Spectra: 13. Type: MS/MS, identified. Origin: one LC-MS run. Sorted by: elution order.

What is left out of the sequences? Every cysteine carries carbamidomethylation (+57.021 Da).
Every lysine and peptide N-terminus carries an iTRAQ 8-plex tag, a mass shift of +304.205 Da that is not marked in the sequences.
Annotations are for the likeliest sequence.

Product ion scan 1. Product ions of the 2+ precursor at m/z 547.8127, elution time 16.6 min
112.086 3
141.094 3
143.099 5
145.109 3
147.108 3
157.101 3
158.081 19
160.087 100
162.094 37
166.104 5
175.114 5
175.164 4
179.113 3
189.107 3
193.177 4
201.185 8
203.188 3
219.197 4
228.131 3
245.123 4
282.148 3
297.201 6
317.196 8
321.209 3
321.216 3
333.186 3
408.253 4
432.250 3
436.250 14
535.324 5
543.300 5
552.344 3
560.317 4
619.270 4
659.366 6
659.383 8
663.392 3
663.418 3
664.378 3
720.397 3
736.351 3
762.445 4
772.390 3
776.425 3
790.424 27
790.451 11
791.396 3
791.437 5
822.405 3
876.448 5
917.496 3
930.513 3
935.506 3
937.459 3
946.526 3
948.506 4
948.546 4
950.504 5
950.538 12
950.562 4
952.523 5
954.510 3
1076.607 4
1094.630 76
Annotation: 333.186: y3, 432.250: y4, 560.317: y5, 659.383: y6, 436.250: b1, 535.324: b2, 663.392: b3, 762.445: b4, 245.123: y2-NH3, 408.253: a1, 1094.630: parent, 112.086: imm(R-NH3)
Peptide matches:
* MVQVASR (good)
Elemental formula: C39[13C]7H83N14[15N]O13S | Theoretical neutral mass: 1093.6221 Da | Precursor error: -10.2 ppm | Cleavages seen: 4 of 6 | Taxon: Mus musculus | Precursor neutral mass: 1093.611 Da | Residues the ladder does not order: A5-R7

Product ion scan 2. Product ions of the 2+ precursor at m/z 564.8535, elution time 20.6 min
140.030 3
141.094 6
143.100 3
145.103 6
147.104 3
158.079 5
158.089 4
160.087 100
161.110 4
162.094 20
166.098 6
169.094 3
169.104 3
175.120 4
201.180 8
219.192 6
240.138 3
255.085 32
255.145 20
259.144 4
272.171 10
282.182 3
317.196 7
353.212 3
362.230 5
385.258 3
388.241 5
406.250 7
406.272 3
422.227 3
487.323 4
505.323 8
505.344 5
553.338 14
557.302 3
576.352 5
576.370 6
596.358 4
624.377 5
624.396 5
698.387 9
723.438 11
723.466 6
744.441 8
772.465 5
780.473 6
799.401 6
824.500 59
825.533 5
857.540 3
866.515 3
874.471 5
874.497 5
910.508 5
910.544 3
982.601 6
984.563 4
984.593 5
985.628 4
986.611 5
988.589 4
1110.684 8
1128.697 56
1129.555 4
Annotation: 175.120: y1, 272.171: y2, 385.258: y3, 553.338: y5, 624.377: y6, 723.438: y7, 362.230: y7(2+), 505.323: b2, 576.370: b3, 744.441: b5, 857.540: b6, 158.089: y1-NH3, 255.145: y2-NH3, 487.323: b2-H2O, 1128.697: parent
Peptide matches:
* TVAPALPR (firm)
Elemental formula: C44[13C]7H89N14[15N]O13 | Theoretical neutral mass: 1127.6969 Da | Precursor error: -4.0 ppm | Cleavages seen: 6 of 7 | Taxon: Mus musculus | Precursor neutral mass: 1127.692 Da | Residues the ladder does not order: P4-A5

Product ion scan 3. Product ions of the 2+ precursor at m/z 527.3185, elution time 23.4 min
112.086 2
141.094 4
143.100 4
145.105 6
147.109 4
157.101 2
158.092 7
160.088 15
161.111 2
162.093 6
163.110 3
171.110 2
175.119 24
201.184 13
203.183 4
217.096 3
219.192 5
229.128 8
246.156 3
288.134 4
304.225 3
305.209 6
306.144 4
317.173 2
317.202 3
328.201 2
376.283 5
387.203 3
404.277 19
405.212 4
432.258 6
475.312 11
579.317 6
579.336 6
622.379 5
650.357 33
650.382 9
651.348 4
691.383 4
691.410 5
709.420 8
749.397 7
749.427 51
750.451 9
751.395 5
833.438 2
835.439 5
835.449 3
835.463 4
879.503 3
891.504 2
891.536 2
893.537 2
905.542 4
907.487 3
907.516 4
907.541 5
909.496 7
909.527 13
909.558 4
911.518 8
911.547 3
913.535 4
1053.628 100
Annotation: 175.119: y1, 246.156: y2, 432.258: y4, 579.317: y5, 650.357: y6, 404.277: b1, 475.312: b2, 622.379: b3, 709.420: b4, 879.503: b6, 158.092: y1-NH3, 229.128: y2-NH3, 328.201: y3-NH3, 317.173: y6-NH3(2+), 691.410: b4-H2O, 376.283: a1, 1053.628: parent, 288.134: internal-AFS-H2O, 306.144: internal-AFS, 405.212: internal-AFSV, 112.086: imm(R-NH3), 305.209: intact tag
Peptide matches:
* VAFSVAR (firm)
Elemental formula: C41[13C]7H80N13[15N]O12 | Theoretical neutral mass: 1052.6285 Da | Precursor error: -5.8 ppm | Cleavages seen: 6 of 6 | Taxon: Mus musculus | Precursor neutral mass: 1052.622 Da | Residues the ladder does not order: none

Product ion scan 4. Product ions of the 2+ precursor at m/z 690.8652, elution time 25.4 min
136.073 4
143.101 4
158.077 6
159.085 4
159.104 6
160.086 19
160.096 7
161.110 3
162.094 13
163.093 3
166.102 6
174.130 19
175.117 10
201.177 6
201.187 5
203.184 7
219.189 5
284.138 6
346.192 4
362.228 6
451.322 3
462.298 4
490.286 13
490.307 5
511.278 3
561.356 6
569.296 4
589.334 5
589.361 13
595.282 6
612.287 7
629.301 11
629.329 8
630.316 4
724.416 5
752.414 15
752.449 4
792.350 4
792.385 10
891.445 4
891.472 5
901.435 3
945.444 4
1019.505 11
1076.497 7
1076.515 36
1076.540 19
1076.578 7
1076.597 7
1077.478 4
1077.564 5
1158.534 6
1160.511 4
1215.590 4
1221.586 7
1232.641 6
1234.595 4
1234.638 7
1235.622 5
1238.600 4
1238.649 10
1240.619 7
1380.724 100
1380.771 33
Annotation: 175.117: y1, 629.301: y5, 792.385: y6, 891.445: y7, 1019.505: y8, 362.228: b1, 490.286: b2, 589.361: b3, 752.414: b4, 612.287: y5-NH3, 462.298: a2, 561.356: a3, 1380.724: parent, 136.073: imm(Y)
Peptide matches:
* GQVYPWGNR (firm)
Elemental formula: C56[13C]7H93N18[15N]O16 | Theoretical neutral mass: 1379.7253 Da | Precursor error: -6.8 ppm | Cleavages seen: 5 of 8 | Taxon: Mus musculus | Precursor neutral mass: 1379.716 Da | Residues the ladder does not order: P5-N8

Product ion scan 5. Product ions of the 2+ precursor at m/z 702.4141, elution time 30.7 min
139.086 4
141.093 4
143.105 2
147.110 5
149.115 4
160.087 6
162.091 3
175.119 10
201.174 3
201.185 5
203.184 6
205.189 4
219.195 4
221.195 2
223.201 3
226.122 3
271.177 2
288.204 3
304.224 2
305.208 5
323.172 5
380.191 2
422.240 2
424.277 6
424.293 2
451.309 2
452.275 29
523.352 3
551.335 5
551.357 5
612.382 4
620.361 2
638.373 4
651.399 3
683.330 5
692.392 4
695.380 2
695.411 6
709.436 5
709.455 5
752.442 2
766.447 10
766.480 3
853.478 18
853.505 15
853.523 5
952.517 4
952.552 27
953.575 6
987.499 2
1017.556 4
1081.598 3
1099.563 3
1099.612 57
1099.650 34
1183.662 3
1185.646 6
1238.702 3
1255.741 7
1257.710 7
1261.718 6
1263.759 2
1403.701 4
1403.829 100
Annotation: 175.119: y1, 288.204: y2, 612.382: y5, 709.436: y6, 766.447: y7, 853.478: y8, 952.552: y9, 452.275: b1, 551.357: b2, 638.373: b3, 695.411: b4, 1017.556: b7, 271.177: y2-NH3, 620.361: b3-H2O, 1099.612: b8-NH3, 424.293: a1, 523.352: a2, 1403.829: parent, 323.172: internal-PPQ, 380.191: internal-GPPQ, 422.240: internal-PPQV
Peptide matches:
* FVSGPPQVIR (firm)
Elemental formula: C58[13C]7H106N17[15N]O16 | Theoretical neutral mass: 1402.8239 Da | Precursor error: -7.3 ppm | Cleavages seen: 8 of 9 | Taxon: Mus musculus | Precursor neutral mass: 1402.814 Da | Residues the ladder does not order: P6-Q7

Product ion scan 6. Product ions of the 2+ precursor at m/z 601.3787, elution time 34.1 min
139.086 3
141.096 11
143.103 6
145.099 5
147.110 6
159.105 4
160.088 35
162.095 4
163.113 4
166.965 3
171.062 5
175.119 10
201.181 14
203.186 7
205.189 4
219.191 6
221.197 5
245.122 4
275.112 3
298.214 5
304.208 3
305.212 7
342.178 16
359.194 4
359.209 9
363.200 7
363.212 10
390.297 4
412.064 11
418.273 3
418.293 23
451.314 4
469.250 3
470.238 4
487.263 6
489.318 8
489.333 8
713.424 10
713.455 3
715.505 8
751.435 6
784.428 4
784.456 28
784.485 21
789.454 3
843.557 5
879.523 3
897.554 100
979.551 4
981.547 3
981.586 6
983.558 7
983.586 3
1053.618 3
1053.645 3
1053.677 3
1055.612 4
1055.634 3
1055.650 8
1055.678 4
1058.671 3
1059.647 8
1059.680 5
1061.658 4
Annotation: 175.119: y1, 359.209: y3, 487.263: y4, 713.424: y6, 784.456: y7, 418.293: b1, 489.333: b2, 715.505: b4, 843.557: b5, 245.122: y2-NH3, 342.178: y3-NH3, 469.250: y4-H2O, 470.238: y4-NH3, 390.297: a1, 298.214: internal-ALI, 305.212: intact tag
Peptide matches:
* LALIQPSR (firm)
Elemental formula: C47[13C]7H96N15[15N]O14 | Theoretical neutral mass: 1200.7497 Da | Precursor error: -5.7 ppm | Cleavages seen: 5 of 7 | Taxon: Mus musculus | Precursor neutral mass: 1200.743 Da | Residues the ladder does not order: P6-S7

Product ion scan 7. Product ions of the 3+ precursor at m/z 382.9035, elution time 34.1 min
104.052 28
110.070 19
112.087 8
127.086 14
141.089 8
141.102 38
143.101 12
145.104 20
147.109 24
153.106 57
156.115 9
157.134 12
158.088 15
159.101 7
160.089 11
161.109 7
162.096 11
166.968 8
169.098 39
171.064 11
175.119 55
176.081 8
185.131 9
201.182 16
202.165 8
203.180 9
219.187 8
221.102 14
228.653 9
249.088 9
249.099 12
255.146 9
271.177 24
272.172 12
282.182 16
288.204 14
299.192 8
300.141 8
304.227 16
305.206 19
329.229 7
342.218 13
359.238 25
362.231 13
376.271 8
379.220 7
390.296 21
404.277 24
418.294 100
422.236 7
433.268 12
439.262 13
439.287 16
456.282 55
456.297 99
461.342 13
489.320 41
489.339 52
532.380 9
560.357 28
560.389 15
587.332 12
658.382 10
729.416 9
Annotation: 175.119: y1, 288.204: y2, 359.238: y3, 456.297: y4, 228.653: y4(2+), 587.332: y5, 658.382: y6, 729.416: y7, 418.294: b1, 489.339: b2, 271.177: y2-NH3, 342.218: y3-NH3, 439.262: y4-NH3, 390.296: a1, 461.342: a2, 532.380: a3, 141.102: internal-PA-CO, 157.134: internal-AL-CO, 169.098: internal-PA, 185.131: internal-AL, 282.182: internal-PAL, 300.141: internal-AMP, 104.052: imm(M), 112.087: imm(R-NH3)
Peptide matches:
* LAAMPALR (firm)
Elemental formula: C44[13C]7H91N14[15N]O12S | Theoretical neutral mass: 1145.6898 Da | Precursor error: -0.9 ppm | Cleavages seen: 7 of 7 | Taxon: Mus musculus | Precursor neutral mass: 1145.689 Da | Residues the ladder does not order: none

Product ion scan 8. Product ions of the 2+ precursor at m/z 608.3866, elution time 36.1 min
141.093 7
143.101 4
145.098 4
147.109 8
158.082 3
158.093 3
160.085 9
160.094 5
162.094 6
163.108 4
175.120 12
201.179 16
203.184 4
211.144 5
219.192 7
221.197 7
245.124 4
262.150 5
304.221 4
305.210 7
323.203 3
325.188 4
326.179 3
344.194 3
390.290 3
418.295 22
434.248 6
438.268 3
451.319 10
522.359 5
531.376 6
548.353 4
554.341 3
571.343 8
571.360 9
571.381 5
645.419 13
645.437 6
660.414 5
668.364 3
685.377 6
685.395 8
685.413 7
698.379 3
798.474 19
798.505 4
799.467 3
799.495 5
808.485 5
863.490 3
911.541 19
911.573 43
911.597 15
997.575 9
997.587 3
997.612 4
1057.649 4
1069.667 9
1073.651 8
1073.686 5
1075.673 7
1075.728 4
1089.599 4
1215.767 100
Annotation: 175.120: y1, 262.150: y2, 571.360: y5, 685.395: y6, 798.474: y7, 418.295: b1, 531.376: b2, 645.419: b3, 158.093: y1-NH3, 245.124: y2-NH3, 344.194: y3-NH3, 668.364: y6-NH3, 1215.767: parent, 325.188: internal-LNP, 438.268: internal-LNPL, 305.210: intact tag
Peptide matches:
* LLNPLVSR (firm)
Elemental formula: C48[13C]7H98N15[15N]O14 | Theoretical neutral mass: 1214.7654 Da | Precursor error: -5.5 ppm | Cleavages seen: 5 of 7 | Taxon: Mus musculus | Precursor neutral mass: 1214.759 Da | Residues the ladder does not order: P4-V6

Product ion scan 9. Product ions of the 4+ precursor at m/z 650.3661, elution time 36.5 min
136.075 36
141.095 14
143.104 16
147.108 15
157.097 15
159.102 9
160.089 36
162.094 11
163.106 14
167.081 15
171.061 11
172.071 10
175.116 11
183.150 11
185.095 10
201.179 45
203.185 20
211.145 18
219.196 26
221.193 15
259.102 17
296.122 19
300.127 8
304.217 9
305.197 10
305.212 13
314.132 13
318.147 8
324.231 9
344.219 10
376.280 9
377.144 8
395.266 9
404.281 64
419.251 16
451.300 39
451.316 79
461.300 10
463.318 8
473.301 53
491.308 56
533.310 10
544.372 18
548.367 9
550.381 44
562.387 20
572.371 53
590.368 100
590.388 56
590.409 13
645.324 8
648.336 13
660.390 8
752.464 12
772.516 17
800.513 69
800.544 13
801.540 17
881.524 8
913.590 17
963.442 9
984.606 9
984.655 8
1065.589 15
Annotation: 451.316: y1, 550.381: y2, 881.524: y5, 1065.589: y7, 533.310: y7(2+), 404.281: b1, 491.308: b2, 590.388: b3, 800.513: b5, 913.590: b6, 984.655: b7, 473.301: b2-H2O, 572.371: b3-H2O, 376.280: a1, 463.318: a2, 562.387: a3, 772.516: a5, 172.071: internal-GN, 183.150: internal-PL-CO, 211.145: internal-PL, 259.102: internal-GNS, 296.122: internal-PSE-H2O, 300.127: internal-QGN, 314.132: internal-PSE, 395.266: internal-PLIA, 136.075: imm(Y), 305.212: intact tag
Peptide matches:
* VSVPLIAQGNSYPSETTVK (firm)
Elemental formula: C102[13C]14H192N28[15N]2O36 | Theoretical neutral mass: 2597.4526 Da | Precursor error: -6.6 ppm | Cleavages seen: 10 of 18 | Taxon: Mus musculus | Precursor neutral mass: 2597.435 Da | Residues the ladder does not order: P4-L5, Q8-Y12, P13-S14, E15-T17

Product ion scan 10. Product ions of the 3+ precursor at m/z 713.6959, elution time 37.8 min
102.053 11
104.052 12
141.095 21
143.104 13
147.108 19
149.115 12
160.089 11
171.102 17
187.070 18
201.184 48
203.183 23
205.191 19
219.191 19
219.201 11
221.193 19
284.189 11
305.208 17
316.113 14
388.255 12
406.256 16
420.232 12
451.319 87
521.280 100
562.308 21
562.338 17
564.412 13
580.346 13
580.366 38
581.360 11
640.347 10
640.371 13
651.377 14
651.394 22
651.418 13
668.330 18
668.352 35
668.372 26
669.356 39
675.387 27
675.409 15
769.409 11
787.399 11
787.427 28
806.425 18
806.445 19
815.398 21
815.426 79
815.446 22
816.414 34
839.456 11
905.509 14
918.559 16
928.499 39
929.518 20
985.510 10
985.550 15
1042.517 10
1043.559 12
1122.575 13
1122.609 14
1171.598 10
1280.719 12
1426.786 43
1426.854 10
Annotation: 451.319: y1, 580.366: y2, 651.394: y3, 839.456: y5, 420.232: y5(2+), 406.256: b1, 521.280: b2, 668.352: b3, 815.426: b4, 928.499: b5, 985.510: b6, 1171.598: b8, 562.338: y2-H2O, 640.371: a3, 787.427: a4, 316.113: internal-GEE, 102.053: imm(E), 104.052: imm(M)
Peptide matches:
* TDFFIGGEEGMAEK (firm)
Elemental formula: C81[13C]14H147N21[15N]2O30S | Theoretical neutral mass: 2138.0815 Da | Precursor error: -7.3 ppm | Cleavages seen: 11 of 13 | Taxon: Mus musculus | Precursor neutral mass: 2138.066 Da | Residues the ladder does not order: G7-E8, G10-M11

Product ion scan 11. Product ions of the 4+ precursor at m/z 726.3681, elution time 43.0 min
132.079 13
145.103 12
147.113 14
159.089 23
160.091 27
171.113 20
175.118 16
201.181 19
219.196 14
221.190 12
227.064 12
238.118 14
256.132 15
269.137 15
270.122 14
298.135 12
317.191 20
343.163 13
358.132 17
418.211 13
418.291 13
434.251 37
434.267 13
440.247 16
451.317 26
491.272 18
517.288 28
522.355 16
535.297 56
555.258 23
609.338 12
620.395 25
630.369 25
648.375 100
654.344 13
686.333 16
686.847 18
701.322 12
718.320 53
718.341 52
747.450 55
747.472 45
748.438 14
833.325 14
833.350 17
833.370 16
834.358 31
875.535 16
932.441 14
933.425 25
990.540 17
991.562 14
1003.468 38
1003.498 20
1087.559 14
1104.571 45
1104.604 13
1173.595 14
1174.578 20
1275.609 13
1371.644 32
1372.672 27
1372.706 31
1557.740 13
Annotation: 175.118: y1, 418.211: y3, 555.258: y4, 718.320: y5, 833.350: y6, 932.441: y7, 1003.468: y8, 1371.644: y12, 686.333: y12(2+), 1557.740: y13, 434.251: b1, 535.297: b2, 648.375: b3, 747.450: b4, 990.540: b6, 1104.571: b7, 517.288: b2-H2O, 630.369: b3-H2O, 1087.559: b7-NH3, 620.395: a3, 171.113: internal-GL, 358.132: internal-QDN, 440.247: internal-PTGLA, 159.089: imm(W)
Peptide matches:
* ETLVQDNIQWPTGLAVDYHNER (firm)
Elemental formula: C121[13C]7H196N35[15N]O41 | Theoretical neutral mass: 2901.4564 Da | Precursor error: -4.5 ppm | Cleavages seen: 15 of 21 | Taxon: Mus musculus | Precursor neutral mass: 2901.443 Da | Residues the ladder does not order: Q5-D6, I8-Q9, P11-L14, N20-E21

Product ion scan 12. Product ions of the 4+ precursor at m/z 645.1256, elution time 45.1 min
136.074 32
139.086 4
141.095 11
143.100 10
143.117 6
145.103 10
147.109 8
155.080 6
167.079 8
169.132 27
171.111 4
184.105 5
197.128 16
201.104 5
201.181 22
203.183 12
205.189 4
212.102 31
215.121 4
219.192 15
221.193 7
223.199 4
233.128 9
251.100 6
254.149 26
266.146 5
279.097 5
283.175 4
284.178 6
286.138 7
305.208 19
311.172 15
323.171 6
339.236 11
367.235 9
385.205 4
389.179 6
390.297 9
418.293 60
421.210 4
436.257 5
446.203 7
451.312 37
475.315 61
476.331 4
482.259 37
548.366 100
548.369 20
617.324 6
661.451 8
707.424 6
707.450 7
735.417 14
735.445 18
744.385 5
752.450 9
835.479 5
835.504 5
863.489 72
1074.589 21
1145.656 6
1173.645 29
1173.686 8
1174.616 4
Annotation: 451.312: y1, 548.369: y2, 661.451: y3, 752.450: y11(2+), 418.293: b1, 475.315: b2, 735.417: b4, 863.489: b5, 1074.589: b7, 1173.645: b8, 390.297: a1, 1145.656: a8, 254.149: internal-PVG, 286.138: internal-GID, 385.205: internal-VGID, 389.179: internal-PYQ, 446.203: internal-GPYQ, 482.259: internal-PVGID, 136.074: imm(Y), 305.208: intact tag
Peptide matches:
* IGPYQPNVPVGIDYVIPK (firm)
Elemental formula: C108[13C]14H193N27[15N]2O31 | Theoretical neutral mass: 2576.4828 Da | Precursor error: -3.7 ppm | Cleavages seen: 9 of 17 | Taxon: Mus musculus | Precursor neutral mass: 2576.473 Da | Residues the ladder does not order: P3-Y4, P6-N7, P9-V15

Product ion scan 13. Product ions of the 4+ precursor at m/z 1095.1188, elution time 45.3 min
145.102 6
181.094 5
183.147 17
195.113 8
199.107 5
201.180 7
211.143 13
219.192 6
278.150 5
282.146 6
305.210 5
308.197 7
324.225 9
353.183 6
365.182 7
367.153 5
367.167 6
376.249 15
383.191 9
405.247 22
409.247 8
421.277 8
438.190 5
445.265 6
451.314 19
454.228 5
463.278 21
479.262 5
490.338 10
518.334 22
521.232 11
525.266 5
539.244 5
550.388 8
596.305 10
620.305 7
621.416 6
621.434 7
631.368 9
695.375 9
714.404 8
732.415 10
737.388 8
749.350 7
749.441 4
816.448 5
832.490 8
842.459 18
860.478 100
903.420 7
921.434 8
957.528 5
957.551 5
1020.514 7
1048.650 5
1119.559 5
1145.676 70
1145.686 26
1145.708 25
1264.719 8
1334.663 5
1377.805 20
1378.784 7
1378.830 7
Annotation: 451.314: y1, 550.388: y2, 621.416: y3, 1048.650: y8, 1145.686: y9, 376.249: b1, 463.278: b2, 631.368: b4, 732.415: b5, 860.478: b6, 957.528: b7, 1264.719: b10, 1377.805: b11, 445.265: b2-H2O, 714.404: b5-H2O, 842.459: b6-H2O, 282.146: internal-PPS, 308.197: internal-PPL, 324.225: internal-PLL, 353.183: internal-TPGP, 383.191: internal-PPST, 405.247: internal-PPPL, 421.277: internal-PPLL, 454.228: internal-PPSAT, 518.334: internal-PPPLL, 525.266: internal-PPSATA, 539.244: internal-PGPDAT, 305.210: intact tag
Peptide matches:
* ASPATQPPPLLPPSTPGPDATVVGSAPTPLLPPSATAAVK (good)
Elemental formula: C185[13C]14H326N48[15N]2O59 | Theoretical neutral mass: 4376.4457 Da | Precursor error: +0.1 ppm | Cleavages seen: 13 of 39 | Taxon: Mus musculus | Precursor neutral mass: 4376.446 Da | Residues the ladder does not order: P3-A4, P8-L10, P12-L31, P33-A37

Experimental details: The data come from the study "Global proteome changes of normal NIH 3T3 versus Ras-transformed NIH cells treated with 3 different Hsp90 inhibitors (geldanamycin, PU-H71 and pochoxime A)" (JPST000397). The biological material was derived from Mus musculus. Conditions of this sample: material: cultured fibroblast cells; time: 24 h treatment; medium: DMEM with 10% fetal bovine serum; mixed in run: normal NIH-3T3 and Ras-transformed NIH-3T3 cells treated with vehicle (DMSO), geldanamycin, PU-H71 or pochoxime A. The digest was prepared with trypsin. MS instrument: TripleTOF 5600.